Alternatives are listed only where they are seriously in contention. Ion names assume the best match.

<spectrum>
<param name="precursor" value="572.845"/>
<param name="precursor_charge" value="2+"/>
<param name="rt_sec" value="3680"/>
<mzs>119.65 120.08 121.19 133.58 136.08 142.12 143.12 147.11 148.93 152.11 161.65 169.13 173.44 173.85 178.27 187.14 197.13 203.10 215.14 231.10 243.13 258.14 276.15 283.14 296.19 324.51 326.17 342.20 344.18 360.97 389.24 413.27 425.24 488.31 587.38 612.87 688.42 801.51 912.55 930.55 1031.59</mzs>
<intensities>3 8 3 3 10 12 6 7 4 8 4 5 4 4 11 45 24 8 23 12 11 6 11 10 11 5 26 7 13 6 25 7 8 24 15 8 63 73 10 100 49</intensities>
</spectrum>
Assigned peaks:
* 147.11 = y1
* 187.14 = a2
* 197.13 = b2-H2O
* 203.10 = internal-TE-CO
* 215.14 = b2
* 231.10 = internal-TE
* 243.13 = internal-EL
* 258.14 = y2-H2O
* 276.15 = y2
* 326.17 = b3-H2O
* 342.20 = internal-VLE
* 344.18 = b3
* 389.24 = y3
* 413.27 = internal-LTVV
* 488.31 = y4
* 587.38 = y5
* 688.42 = y6
* 801.51 = y7
* 912.55 = y8-H2O
* 930.55 = y8
* 1031.59 = y9
Best match: LTELTVVLEK [99%]
Mods: none
Share of listed intensity explained: 81%
Neutral mass: 1143.675 Da
Order not fixed by the main ion series: none

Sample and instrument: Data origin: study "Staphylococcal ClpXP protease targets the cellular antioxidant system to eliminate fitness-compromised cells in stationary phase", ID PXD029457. Material from Staphylococcus aureus was analysed. The protease here was trypsin. Data acquired on Orbitrap Fusion Lumos.